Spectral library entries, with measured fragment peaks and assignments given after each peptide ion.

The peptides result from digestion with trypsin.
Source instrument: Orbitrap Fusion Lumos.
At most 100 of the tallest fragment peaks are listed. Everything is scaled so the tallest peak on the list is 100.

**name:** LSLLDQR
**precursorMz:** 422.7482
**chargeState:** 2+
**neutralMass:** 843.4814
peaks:
110.071 : 5;
120.081 : 4;
125.107 : 3;
128.107 : 1;
129.102 : 2;
130.086 : 2;
136.075 : 3;
147.113 : 1;
155.117 : 4;
157.108 : 1 [y1-H2O+];
158.092 : 2 [y1-NH3+];
173.128 : 28 [a2+];
175.119 : 9 [y1+];
183.113 : 3 [b2-H2O+];
191.118 : 2;
199.180 : 6 [int LL-CO];
201.123 : 18 [b2+];
201.144 : 1;
227.175 : 2 [int LL];
244.092 : 2 [int DQ];
268.140 : 2;
269.126 : 2;
285.168 : 2 [y2-H2O+];
286.150 : 9 [y2-NH3+];
296.196 : 8 [b3-H2O+];
303.177 : 100 [y2+];
310.175 : 1;
314.205 : 2 [b3+];
357.177 : 2 [int LDQ];
384.152 : 2;
401.179 : 4 [y3-NH3+];
418.204 : 21 [y3+];
514.261 : 2 [y4-NH3+];
531.288 : 35 [y4+];
548.285 : 3;
627.343 : 2 [y5-NH3+];
644.372 : 45 [y5+];
713.393 : 4 [y6-H2O+];
714.384 : 3 [y6-NH3+];
731.403 : 68 [y6+];
741.391 : 5;
749.403 : 2
$$$$
Estimated probability: 99%

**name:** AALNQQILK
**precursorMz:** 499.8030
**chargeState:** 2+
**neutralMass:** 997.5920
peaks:
101.071 : 2 [immonium Q];
115.086 : 33 [a2+];
129.102 : 8 [y1-H2O+];
130.086 : 10 [y1-NH3+];
132.076 : 1;
136.076 : 1;
143.081 : 25 [b2+];
147.113 : 26 [y1+];
157.133 : 13 [int AL-CO];
183.113 : 3;
185.128 : 5 [int AL];
200.139 : 2 [int LN-CO];
209.103 : 1;
211.108 : 2;
211.144 : 5;
212.103 : 1;
226.082 : 1;
228.134 : 8 [int LN];
240.097 : 1;
242.151 : 2 [int QI];
242.185 : 2 [y2-H2O+];
243.109 : 8 [int NQ];
256.165 : 6 [b3+];
257.124 : 4 [int QQ];
260.197 : 21 [y2+];
270.179 : 1;
299.171 : 2 [int ALN];
325.188 : 3;
337.162 : 2;
339.165 : 2;
352.198 : 1 [b4-H2O+];
353.182 : 5 [b4-NH3+];
354.141 : 4;
355.189 : 1;
356.193 : 4 [int LNQ];
370.208 : 5 [b4+];
371.166 : 17 [int NQQ];
373.221 : 1;
373.280 : 11 [y3+];
439.228 : 1;
450.191 : 4;
456.258 : 3;
466.260 : 1;
467.223 : 8;
481.234 : 2;
483.336 : 3;
484.250 : 20 [int LNQQ];
484.317 : 4 [y4-NH3+];
538.262 : 1;
552.314 : 2;
555.287 : 2;
563.280 : 3;
569.337 : 2;
580.308 : 7;
592.275 : 2;
597.335 : 11;
609.297 : 3 [b6-NH3+];
611.387 : 4;
612.372 : 11 [y5-NH3+];
626.327 : 2 [b6+];
629.397 : 25 [y5+];
639.383 : 2;
651.347 : 1;
668.378 : 2;
676.362 : 2;
693.390 : 3;
708.403 : 2;
709.391 : 2;
710.416 : 3;
722.384 : 2 [b7-NH3+];
726.414 : 18 [y6-NH3+];
737.382 : 3;
739.412 : 2 [b7+];
743.440 : 100 [y6+];
754.408 : 9;
822.474 : 1;
839.497 : 10 [y7-NH3+];
856.524 : 58 [y7+];
867.493 : 5;
927.560 : 7 [y8+];
937.545 : 2;
938.530 : 1
$$$$
Estimated probability: 99%

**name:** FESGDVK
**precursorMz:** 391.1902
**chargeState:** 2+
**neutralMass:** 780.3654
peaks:
102.055 : 4 [immonium E];
120.081 : 100 [immonium F];
129.102 : 12 [y1-H2O+];
130.086 : 7 [y1-NH3+];
145.061 : 2 [int SG];
147.113 : 18 [y1+];
186.091 : 7;
187.109 : 1;
199.071 : 1;
204.101 : 1;
228.170 : 3 [y2-H2O+];
246.181 : 30 [y2+];
249.123 : 30 [a2+];
260.087 : 24 [int SGD];
277.118 : 7 [b2+];
325.114 : 3;
331.161 : 5;
343.125 : 1;
353.108 : 1;
359.156 : 2 [int SGDV];
361.207 : 2 [y3+];
370.198 : 1;
371.119 : 7;
388.212 : 2;
389.129 : 4 [int ESGD];
418.229 : 3 [y4+];
460.202 : 2;
487.260 : 4;
505.261 : 24 [y5+];
616.292 : 7 [y6-H2O+];
634.303 : 12 [y6+]
$$$$
Estimated probability: 99%

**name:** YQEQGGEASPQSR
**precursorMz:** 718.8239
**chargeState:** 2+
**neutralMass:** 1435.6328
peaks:
101.070 : 8 [immonium Q];
110.352 : 4;
113.817 : 4;
116.512 : 4;
121.430 : 5;
129.102 : 6;
136.065 : 8;
136.075 : 78 [immonium Y];
139.400 : 5;
159.442 : 5;
172.112 : 6;
175.120 : 6 [y1+];
181.097 : 37;
228.165 : 7;
240.098 : 10 [int QE-H2O];
240.555 : 8;
241.077 : 6;
248.159 : 10;
258.106 : 10 [int QE];
275.101 : 8 [b2-NH3+];
292.128 : 46 [b2+];
310.517 : 7;
372.176 : 10;
386.171 : 8;
421.173 : 11 [b3+];
423.119 : 6;
426.164 : 8;
426.366 : 8;
470.237 : 12 [y4-NH3+];
476.270 : 10;
487.261 : 36 [y4+];
574.296 : 25 [y5+];
645.330 : 36 [y6+];
701.333 : 8;
774.371 : 10 [y7+];
831.397 : 22 [y8+];
888.416 : 100 [y9+];
976.556 : 9;
999.440 : 13 [y10-NH3+];
1016.475 : 47 [y10+];
1127.523 : 8 [y11-H2O+];
1128.511 : 9;
1145.517 : 79 [y11+]
$$$$
Estimated probability: 99%

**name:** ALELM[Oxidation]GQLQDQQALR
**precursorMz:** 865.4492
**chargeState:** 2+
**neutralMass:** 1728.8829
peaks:
101.070 : 3 [immonium Q];
102.055 : 2 [immonium E];
120.699 : 1;
121.080 : 1;
136.075 : 2;
137.221 : 2;
145.939 : 2;
148.123 : 2;
157.133 : 33 [a2+];
158.091 : 2 [y1-NH3+];
167.953 : 2;
175.119 : 20 [y1+];
180.101 : 12;
185.128 : 35 [b2+];
186.088 : 2 [int GQ];
197.128 : 5;
205.063 : 3 [int M[Oxidation]G];
215.139 : 3 [int LE-CO];
219.080 : 2;
222.090 : 2;
243.133 : 6 [int LE];
244.098 : 2;
261.127 : 8 [int LM[Oxidation]];
261.880 : 3;
263.103 : 3;
269.124 : 2;
286.175 : 2 [a3+];
288.203 : 6 [y2+];
314.170 : 34 [b3+];
316.126 : 2;
326.169 : 2;
333.123 : 9 [int M[Oxidation]GQ];
359.241 : 11 [y3+];
363.182 : 3;
372.159 : 18 [int ELM[Oxidation]-H2O];
390.170 : 8 [int ELM[Oxidation]];
399.261 : 2 [a4+];
427.253 : 5 [b4+];
429.181 : 3;
443.191 : 3;
446.208 : 5 [int LM[Oxidation]GQ];
461.208 : 4;
487.299 : 10 [y4+];
510.297 : 2;
557.237 : 3;
574.292 : 2 [b5+];
575.266 : 2;
597.346 : 3;
598.330 : 6 [y5-NH3+];
615.356 : 40 [y5+];
695.364 : 2;
713.363 : 3 [y6-NH3+];
730.382 : 26 [y6+];
770.393 : 2;
841.427 : 5;
858.442 : 48 [y7+];
971.523 : 60 [y8+];
1082.578 : 4;
1099.582 : 11 [y9+];
1139.599 : 6;
1140.567 : 3;
1156.603 : 100 [y10+];
1222.617 : 2;
1239.640 : 37 [y11-CH4SO+];
1241.656 : 4;
1303.636 : 7 [y11+];
1304.666 : 6;
1352.720 : 5 [y12-CH4SO+];
1353.742 : 6;
1416.727 : 3 [y12+]
$$$$
Estimated probability: 99%